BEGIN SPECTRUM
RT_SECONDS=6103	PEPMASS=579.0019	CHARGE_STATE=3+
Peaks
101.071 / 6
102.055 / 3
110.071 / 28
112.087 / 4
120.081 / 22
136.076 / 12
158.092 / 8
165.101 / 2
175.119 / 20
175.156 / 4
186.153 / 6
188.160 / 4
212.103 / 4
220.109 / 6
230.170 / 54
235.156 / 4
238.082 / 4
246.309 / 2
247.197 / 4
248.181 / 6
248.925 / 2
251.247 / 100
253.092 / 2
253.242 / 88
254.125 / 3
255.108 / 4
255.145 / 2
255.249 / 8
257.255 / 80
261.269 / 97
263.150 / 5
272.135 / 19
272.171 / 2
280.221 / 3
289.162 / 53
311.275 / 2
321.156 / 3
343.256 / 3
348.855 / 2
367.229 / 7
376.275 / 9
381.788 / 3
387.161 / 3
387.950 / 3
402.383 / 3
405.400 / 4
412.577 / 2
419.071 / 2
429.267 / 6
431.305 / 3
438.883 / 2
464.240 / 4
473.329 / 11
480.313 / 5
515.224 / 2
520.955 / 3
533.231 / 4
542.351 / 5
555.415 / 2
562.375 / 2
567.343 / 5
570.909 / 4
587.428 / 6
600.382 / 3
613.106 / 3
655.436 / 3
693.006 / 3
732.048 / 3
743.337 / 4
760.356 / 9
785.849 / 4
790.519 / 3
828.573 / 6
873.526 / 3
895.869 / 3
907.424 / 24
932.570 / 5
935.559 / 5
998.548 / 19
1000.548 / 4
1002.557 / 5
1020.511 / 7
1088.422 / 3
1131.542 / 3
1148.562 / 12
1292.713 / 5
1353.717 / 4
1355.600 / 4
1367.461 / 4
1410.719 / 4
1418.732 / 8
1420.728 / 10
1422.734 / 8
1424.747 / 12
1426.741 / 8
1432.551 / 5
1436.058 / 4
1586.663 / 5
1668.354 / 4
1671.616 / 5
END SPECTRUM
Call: (+229.16)-K(+229.16)QLFNIEDNR [almost certain, 99%]
Modifications: a TMT 6/10/11-plex tag on the N-terminus and a TMT 6/10/11-plex tag on K1
Precursor mass error: +0.5 ppm
Matched intensity: 27%
Bonds covered: 7 of 9
Protein match: EF-hand domain-containing protein (MGAL_10B057495, A0A8B6G050)
Organism: Mytilus galloprovincialis
Labelled peaks: immonium Q (101.07), immonium E (102.06), immonium R-NH3 (112.09), immonium F (120.08), y1-NH3 (158.09), y1 (175.12), whole tag (230.17), y2-NH3 (272.14), y2 (289.16), y3-NH3 (387.16), y4-H2O (515.22), y4 (533.23), b1 (587.43), y6-NH3 (743.34), y6 (760.36), b3 (828.57), y7 (907.42), y8 (1020.51), y9-NH3 (1131.54), y9 (1148.56)

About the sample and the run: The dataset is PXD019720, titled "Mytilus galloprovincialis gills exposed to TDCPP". This sample is of Mytilus galloprovincialis origin. The sample: run type: fraction series; material: gills; mixed conditions: control, solvent control (acetone) and TDCPP 10 µg/L at 7 and 28 days; extract: high pH reversed-phase peptide fraction; fraction: fraction 6. The protease used was trypsin. Measured on LTQ Orbitrap Elite.